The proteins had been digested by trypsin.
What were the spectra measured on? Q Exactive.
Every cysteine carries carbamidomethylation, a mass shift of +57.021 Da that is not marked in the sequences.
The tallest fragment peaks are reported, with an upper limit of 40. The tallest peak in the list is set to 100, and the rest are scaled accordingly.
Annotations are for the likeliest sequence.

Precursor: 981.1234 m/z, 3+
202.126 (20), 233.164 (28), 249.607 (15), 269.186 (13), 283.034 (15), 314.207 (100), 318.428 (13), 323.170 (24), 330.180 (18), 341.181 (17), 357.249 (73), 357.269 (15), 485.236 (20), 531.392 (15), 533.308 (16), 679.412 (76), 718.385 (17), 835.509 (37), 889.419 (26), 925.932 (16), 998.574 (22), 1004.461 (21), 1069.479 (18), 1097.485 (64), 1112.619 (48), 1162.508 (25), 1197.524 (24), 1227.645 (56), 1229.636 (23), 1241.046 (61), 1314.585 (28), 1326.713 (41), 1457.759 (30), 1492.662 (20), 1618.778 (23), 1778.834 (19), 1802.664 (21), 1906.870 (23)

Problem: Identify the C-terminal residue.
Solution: K, that is, lysine.

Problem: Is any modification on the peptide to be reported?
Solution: None to report.

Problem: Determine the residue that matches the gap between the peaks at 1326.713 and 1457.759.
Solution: Spacing 131.046 -> methionine (M), residue mass 131.040.

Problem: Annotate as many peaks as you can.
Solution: 357.249 y3, 679.412 y6, 835.509 y7, 998.574 y8, 1112.619 y9, 1227.645 y10, 1326.713 y11, 1457.759 y12, 889.419 y14 2+, 1906.870 y15, 1004.461 y16 2+, 1097.485 y18 2+, 1197.524 y20 2+, 1241.046 y21 2+, 1314.585 y22 2+, 314.207 b3, 323.170 int. PPQ, 533.308 int. PPQPL

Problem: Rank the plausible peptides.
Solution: SLLFSAEGETECCMVDNYRPPQPLK (confidence 99%)

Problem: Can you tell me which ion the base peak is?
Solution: The ion b3 accounts for m/z 314.207: the first 3 residues (SLL), charge 1+.

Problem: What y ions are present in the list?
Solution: y3, y6, y7, y8, y9, y10, y11, y12, y14, y15, y16, y18, y20, y21 and y22.

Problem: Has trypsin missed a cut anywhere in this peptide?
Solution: No site was missed.